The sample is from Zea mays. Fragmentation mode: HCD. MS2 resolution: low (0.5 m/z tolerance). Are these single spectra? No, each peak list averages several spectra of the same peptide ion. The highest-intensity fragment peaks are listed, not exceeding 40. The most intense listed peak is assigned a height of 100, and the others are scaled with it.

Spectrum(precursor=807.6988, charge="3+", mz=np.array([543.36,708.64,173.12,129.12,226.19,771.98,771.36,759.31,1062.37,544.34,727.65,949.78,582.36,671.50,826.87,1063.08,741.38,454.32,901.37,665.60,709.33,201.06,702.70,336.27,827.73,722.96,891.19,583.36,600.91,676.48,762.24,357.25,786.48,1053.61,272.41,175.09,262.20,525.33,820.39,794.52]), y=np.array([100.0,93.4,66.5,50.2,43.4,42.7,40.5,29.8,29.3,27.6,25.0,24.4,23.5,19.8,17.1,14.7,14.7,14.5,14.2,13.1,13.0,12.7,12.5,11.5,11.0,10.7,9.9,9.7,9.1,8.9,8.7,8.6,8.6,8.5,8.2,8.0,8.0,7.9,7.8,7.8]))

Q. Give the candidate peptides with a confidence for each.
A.
* TVPKVEQPDEDS[+79.9663]DDDKPLASR (confidence 99%)

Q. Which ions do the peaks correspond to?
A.
| m/z | ion |
|---|---|
| 175.09 | y1 |
| 262.20 | y2 |
| 543.36 | y5 |
| 272.41 | y5^2 |
| 671.50 | y6 |
| 336.27 | y6^2 |
| 786.48 | y7 |
| 901.37 | y8 |
| 771.98 | y13^2 |
| 820.39 | y14^2 |
| 201.06 | b2 |
| 600.91 | y11-98^2 |
| 722.96 | y13-98^2 |
| 1053.61 | y18-18^2 |
| 826.87 | b15-98^2 |
| 891.19 | b16-98^2 |
| 173.12 | a2 |
| 708.64 | y18^3 or y19-98^3 |
| 741.38 | y19^3 or y20-98^3 |
| 1062.37 | y18^2 or y19-98^2 |
| 544.34 | y5+i |

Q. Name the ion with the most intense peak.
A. Identity of m/z 543.36: y5 - the last 5 residues (PLASR), charge 1+.